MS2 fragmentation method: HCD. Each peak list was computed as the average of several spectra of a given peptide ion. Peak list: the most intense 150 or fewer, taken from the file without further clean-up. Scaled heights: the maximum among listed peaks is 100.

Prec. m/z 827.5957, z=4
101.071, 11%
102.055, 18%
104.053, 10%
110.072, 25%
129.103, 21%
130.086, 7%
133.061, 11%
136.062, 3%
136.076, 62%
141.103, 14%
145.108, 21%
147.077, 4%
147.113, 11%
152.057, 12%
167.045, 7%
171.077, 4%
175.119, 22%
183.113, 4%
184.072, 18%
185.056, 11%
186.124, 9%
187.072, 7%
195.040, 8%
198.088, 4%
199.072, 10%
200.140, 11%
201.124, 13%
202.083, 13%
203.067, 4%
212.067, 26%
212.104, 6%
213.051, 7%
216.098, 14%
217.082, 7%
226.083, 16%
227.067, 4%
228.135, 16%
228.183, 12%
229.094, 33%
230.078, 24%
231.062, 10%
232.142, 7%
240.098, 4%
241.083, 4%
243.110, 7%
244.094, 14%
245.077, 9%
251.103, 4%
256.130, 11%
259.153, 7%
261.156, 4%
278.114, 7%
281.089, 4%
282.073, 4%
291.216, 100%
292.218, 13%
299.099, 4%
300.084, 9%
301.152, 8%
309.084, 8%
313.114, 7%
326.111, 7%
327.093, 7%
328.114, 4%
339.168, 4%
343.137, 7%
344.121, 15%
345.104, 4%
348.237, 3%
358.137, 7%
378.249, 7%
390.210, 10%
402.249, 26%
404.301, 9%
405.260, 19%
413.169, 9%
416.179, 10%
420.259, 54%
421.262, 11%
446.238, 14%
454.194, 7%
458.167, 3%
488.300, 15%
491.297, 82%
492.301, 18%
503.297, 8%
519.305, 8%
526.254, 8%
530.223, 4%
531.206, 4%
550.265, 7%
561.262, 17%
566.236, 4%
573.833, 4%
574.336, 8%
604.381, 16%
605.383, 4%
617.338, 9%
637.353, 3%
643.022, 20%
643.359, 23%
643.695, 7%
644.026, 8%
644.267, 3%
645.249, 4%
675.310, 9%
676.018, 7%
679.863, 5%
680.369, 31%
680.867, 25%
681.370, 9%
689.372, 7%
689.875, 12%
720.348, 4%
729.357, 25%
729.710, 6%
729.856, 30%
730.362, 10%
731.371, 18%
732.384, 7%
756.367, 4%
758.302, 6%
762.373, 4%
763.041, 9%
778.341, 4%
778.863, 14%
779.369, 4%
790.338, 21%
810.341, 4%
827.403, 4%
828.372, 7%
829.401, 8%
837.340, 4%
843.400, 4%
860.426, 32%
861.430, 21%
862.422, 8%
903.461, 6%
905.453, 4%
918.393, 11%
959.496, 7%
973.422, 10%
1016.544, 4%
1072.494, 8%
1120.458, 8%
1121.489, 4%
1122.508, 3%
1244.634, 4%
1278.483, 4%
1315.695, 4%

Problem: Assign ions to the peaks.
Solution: {"136.08": "imm(Y)", "860.43": "y7", "175.12": "y1", "861.43": "y7+i", "145.11": "intact tag", "790.34": "b6", "102.06": "imm(E)", "561.26": "b4", "446.24": "b3", "101.07": "imm(Q)", "918.39": "b7", "390.21": "y3", "675.31": "b5", "617.34": "y5", "862.42": "y7+2i", "503.30": "y4", "1120.46": "b9", "959.50": "y8", "232.14": "b1", "843.40": "y7-NH3"}

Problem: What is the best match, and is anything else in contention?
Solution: [iTRAQ4plex]-SVDDNDQSDYNNDQSYDDNVENNINTR (confidence 99%)

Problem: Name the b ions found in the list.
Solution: b1, b3, b4, b5, b6, b7 and b9.

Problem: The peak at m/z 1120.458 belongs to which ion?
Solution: The ion at m/z 1120.458 is b9, corresponding to the first 9 residues (SVDDNDQSD), charge 1+.

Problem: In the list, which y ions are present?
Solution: y1, y3, y4, y5, y7 and y8.